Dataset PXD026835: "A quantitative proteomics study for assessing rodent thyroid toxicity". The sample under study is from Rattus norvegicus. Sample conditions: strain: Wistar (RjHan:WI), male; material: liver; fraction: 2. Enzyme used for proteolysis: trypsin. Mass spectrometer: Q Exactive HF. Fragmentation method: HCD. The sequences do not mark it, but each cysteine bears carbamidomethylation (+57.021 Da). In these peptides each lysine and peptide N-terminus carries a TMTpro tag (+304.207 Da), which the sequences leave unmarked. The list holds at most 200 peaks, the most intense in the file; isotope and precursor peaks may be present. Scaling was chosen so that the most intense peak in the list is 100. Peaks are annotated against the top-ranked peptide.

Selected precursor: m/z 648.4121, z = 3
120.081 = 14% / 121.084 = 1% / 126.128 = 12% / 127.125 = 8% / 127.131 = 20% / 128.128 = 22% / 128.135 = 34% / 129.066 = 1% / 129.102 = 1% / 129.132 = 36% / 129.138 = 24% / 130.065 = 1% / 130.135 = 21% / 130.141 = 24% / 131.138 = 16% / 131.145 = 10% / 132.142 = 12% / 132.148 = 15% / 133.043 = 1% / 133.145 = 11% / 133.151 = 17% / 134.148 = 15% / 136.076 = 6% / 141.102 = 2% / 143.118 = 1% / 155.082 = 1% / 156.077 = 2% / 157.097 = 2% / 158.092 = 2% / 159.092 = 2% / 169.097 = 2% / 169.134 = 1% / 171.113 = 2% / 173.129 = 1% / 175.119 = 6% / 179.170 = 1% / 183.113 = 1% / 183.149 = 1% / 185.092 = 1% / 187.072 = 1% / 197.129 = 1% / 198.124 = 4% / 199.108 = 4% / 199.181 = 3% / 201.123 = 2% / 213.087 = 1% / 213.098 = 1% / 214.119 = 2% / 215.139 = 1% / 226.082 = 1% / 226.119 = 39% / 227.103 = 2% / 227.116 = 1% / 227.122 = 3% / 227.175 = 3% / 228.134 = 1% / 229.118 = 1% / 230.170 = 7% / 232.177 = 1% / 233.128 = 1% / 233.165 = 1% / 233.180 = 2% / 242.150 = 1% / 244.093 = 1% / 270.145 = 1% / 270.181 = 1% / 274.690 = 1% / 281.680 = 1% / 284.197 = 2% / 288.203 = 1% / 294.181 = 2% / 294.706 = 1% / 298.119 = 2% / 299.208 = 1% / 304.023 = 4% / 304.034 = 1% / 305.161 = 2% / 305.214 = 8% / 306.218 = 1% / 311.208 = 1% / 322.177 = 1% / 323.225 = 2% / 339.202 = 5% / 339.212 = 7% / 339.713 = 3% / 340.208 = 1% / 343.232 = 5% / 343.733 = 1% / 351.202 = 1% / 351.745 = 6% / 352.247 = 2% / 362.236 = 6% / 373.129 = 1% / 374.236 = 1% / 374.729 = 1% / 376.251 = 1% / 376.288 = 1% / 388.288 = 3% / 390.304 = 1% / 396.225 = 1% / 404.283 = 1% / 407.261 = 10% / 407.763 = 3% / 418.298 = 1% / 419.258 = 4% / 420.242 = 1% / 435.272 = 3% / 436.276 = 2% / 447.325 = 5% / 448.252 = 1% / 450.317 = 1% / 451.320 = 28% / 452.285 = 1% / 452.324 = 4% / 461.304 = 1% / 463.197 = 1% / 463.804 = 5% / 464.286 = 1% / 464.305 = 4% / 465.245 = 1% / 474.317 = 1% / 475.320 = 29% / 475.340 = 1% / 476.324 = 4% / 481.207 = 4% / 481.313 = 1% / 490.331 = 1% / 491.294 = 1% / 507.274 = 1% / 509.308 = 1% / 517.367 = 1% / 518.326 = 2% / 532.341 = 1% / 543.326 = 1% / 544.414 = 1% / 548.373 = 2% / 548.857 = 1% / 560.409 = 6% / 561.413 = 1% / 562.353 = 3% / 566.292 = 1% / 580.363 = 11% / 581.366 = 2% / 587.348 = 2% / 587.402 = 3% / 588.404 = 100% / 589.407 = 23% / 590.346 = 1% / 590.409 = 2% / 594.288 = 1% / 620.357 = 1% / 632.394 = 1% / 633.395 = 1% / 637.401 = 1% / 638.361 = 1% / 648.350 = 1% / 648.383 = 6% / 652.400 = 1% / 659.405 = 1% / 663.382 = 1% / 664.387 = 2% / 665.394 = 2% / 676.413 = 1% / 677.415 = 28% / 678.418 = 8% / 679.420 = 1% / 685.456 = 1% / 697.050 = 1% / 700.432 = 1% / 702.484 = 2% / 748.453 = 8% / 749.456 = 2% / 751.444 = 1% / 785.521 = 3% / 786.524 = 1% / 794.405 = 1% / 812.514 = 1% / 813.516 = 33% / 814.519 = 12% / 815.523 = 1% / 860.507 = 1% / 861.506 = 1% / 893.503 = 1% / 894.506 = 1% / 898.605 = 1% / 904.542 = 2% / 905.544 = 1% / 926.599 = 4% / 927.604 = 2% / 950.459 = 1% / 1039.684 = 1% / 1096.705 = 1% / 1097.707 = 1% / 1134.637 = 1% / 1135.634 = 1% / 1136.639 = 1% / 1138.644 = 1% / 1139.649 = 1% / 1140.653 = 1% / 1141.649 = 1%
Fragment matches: y1 +K 451.320, y2 +E 580.363, y3 +P 677.415, y3++ 339.212, y4 +A 748.453, y4++ 374.729, y6 +GV 904.542, b1 +G 362.236, b2 +L 475.320, b3 +L 588.404, b4 +P 685.456, b5 +Q 813.516, b6 +L 926.599, b7 +L 1039.684, b8 +G 1096.705, y2-H2O 562.353, y2-H2O++ 281.680, y3-H2O 659.405, a2 447.325, a3 560.409, a5 785.521, a6 898.605, int(GV-CO) 129.102, int(AP-CO) 141.102, int(LG-CO) 143.118, int(GV) 157.097, int(AP) 169.097, int(LG) 171.113, int(PQ-CO) 198.124, int(PE-CO) 199.108, int(LL-CO) 199.181, int(PQ) 226.119, int(PE) 227.103, int(LL) 227.175, int(GVA) 228.134, int(QL) 242.150, int(LGV) 270.181, int(LLG) 284.197, int(LPQ) 339.202, int(LLPQ) 452.285, int(PQLLG) 509.308, tag ion 305.214, reporter 126.128, reporter 127.125, reporter 127.131, reporter 128.128, reporter 128.135, reporter 129.132, reporter 129.138, reporter 130.135, reporter 130.141, reporter 131.138, reporter 131.145, reporter 132.142, reporter 132.148, reporter 133.145, reporter 133.151, reporter 134.148, int(PQ) iso1 227.122, tag ion iso1 306.218, y3++ iso1 339.713, int(LPQ) iso1 340.208, y1 iso1 452.324, b2 iso1 476.324, a3 iso1 561.413, y2 iso1 581.366, b3 iso1 589.407, b3 iso2 590.409, y3 iso1 678.418, y3 iso2 679.420, y4 iso1 749.456, a5 iso1 786.524, b5 iso1 814.519, b5 iso2 815.523, y6 iso1 905.544, b6 iso1 927.604, b8 iso1 1097.707
Rank 1: GLLPQLLGVAPEK
Estimated probability: 0.70
Could also be: GLIPQLIGVAPEK (prob. 0.30)
Precursor neutral mass: 1942.214 Da
Apparently also in the isolation window: VLDLDLFR/2 at m/z 647.89, with y1 175.119, y3 435.272, b2 517.367, b3 632.394, y5 663.382, b5 860.507